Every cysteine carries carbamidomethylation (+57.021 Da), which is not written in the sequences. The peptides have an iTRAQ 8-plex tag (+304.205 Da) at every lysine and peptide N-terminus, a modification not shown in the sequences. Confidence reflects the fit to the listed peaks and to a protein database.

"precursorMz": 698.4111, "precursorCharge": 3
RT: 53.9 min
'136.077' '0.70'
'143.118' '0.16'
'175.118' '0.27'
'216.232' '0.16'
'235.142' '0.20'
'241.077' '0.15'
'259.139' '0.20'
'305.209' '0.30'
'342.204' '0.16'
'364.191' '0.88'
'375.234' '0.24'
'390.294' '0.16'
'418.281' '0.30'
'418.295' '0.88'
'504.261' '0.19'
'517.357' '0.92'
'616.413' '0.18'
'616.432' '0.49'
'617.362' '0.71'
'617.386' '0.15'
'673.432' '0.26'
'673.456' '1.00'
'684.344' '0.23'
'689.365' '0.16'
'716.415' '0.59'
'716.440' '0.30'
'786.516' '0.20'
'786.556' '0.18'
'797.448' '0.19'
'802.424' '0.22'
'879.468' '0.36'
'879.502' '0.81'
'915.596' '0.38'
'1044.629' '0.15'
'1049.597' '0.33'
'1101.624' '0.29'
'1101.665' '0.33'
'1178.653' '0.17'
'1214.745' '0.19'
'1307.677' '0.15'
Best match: IVVGLEEGLYVIEVTR (99%)
Mods: only the fixed ones
Mass error: +1.3 ppm
Intensity explained: 60%
Bond coverage: 13 of 15
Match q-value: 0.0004
From protein: non-specific serine/threonine protein kinase (CDC42BPB, A0ABI7X6C2)
Organism: Felis catus
Neutral mass: 2092.211 Da
Annotation: y(1) = 175.118, y(3) = 375.234, y(5) = 617.362, y(6) = 716.440, y(7) = 879.502, y(9) = 1049.597, y(10) = 1178.653, y(11) = 1307.677, b(1) = 418.295, b(2) = 517.357, b(3) = 616.432, b(4) = 673.456, b(6) = 915.596, b(7) = 1044.629, b(8) = 1101.665, b(9) = 1214.745, y(2)-NH3 = 259.139, VIE internal = 342.204, imm. Y = 136.077

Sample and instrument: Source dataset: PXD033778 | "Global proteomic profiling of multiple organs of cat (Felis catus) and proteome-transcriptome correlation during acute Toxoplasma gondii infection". Taxon: Felis catus. Recorded for this sample: time: 7 days post-infection. The protein sample was treated with trypsin for digestion. Acquisition was done on TripleTOF 5600.